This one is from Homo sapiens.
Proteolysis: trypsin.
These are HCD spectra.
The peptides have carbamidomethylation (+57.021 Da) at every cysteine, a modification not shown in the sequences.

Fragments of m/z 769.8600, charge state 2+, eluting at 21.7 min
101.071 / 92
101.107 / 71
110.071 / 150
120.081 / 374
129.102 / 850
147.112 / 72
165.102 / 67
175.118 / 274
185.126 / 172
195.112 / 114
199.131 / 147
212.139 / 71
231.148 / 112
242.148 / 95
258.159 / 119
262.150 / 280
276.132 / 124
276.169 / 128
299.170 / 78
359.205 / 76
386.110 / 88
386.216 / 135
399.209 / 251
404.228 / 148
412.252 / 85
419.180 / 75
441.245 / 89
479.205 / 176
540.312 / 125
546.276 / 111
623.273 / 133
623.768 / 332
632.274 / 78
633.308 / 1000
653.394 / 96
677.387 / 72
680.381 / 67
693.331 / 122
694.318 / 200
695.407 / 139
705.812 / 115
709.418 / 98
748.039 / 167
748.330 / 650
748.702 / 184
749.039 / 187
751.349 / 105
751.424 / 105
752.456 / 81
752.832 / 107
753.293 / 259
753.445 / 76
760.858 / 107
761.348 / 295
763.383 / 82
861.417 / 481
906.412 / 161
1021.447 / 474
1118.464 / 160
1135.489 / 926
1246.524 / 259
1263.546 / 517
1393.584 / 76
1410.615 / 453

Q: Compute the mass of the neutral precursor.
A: Applying (m/z − 1.00728) × 2 yields 1537.705 Da.

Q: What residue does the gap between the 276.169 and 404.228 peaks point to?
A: With a residue mass of 128.059, glutamine (Q) matches the gap of 128.059.

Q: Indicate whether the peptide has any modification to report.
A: No, there is none to report.

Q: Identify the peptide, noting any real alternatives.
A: {"KFQNCIDSFHSR": 0.99}

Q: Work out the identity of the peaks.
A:
ion	m/z
immonium Q	101.071
a1	101.107
immonium H	110.071
immonium F	120.081
y1	175.118
b2-H2O	258.159
y2	262.150
internal-FQ	276.132
b2	276.169
b3-H2O	386.216
y3	399.209
b3	404.228
y4	546.276
y10-H2O++	623.273
y10-NH3++	623.768
y10++	632.274
y5	633.308
y11++	705.812
y6	748.330
prec-H2O++	760.858
prec-NH3++	761.348
y7	861.417
b7	906.412
y8	1021.447
y9-NH3	1118.464
y9	1135.489
y10-NH3	1246.524
y10	1263.546
y11-NH3	1393.584
y11	1410.615

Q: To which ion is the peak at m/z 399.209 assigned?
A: At m/z 399.209 the ion is y3, which denotes the last 3 residues (HSR), charge 1+.